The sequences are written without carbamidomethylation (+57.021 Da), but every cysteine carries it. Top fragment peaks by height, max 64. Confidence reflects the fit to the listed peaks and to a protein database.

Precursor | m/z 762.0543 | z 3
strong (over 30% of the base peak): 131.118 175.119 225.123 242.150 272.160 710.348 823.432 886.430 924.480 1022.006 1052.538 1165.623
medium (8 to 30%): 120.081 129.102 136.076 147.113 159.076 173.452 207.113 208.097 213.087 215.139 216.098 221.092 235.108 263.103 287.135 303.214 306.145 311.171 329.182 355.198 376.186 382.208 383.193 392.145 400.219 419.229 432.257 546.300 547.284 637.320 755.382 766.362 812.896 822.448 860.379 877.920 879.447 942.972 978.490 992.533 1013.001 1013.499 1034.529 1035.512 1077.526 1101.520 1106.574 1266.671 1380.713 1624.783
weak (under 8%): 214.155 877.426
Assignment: IQSALFDENTIQTIYDEKR 0.99
Modified residues: none | Chemical formula: C100H158N26O35 | Monoisotopic mass: 2283.1383 Da | Precursor error: +1.2 ppm | Bonds covered: 17 of 18 | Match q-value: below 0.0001 | Protein match: FixG-like membrane-integral 4Fe4S cluster protein (SMUL_0139, A0AA86AIP3) | Observed mass: 2283.141 Da | Order not fixed by the main ion series: I1-Q2
Fragment ions: 175.119 = y1; 303.214 = y2; 432.257 = y3; 547.284 = y4; 710.348 = y5; 823.432 = y6; 924.480 = y7; 1052.538 = y8; 1165.623 = y9; 1266.671 = y10; 1380.713 = y11; 755.382 = y12++; 1624.783 = y13; 812.896 = y13++; 886.430 = y14++; 942.972 = y15++; 978.490 = y16++; 1022.006 = y17++; 242.150 = b2; 329.182 = b3; 400.219 = b4; 1034.529 = y8-H2O; 1035.512 = y8-NH3; 877.426 = y14-H2O++; 877.920 = y14-NH3++; 1013.001 = y17-H2O++; 1013.499 = y17-NH3++; 1077.526 = y18-NH3++; 225.123 = b2-NH3; 311.171 = b3-H2O; 382.208 = b4-H2O; 383.193 = b4-NH3; 1101.520 = b10-H2O; 214.155 = a2; 159.076 = int(SA); 215.139 = int(TI); 216.098 = int(QS); 235.108 = int(FD-CO); 263.103 = int(FD); 272.160 = int(SAL); 287.135 = int(QSA); 376.186 = int(LFD); 392.145 = int(FDE); 419.229 = int(SALF); 120.081 = imm. F; 136.076 = imm. Y

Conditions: Species listed for the study: Sulfurospirillum multivorans and Sulfurospirillum cavolei NBRC 109482. The sample: material: cells; extract: crude extract, short SDS gel cleanup. Digestion enzyme: trypsin. The measurements used Orbitrap Fusion as the mass spectrometer and HCD for fragmentation.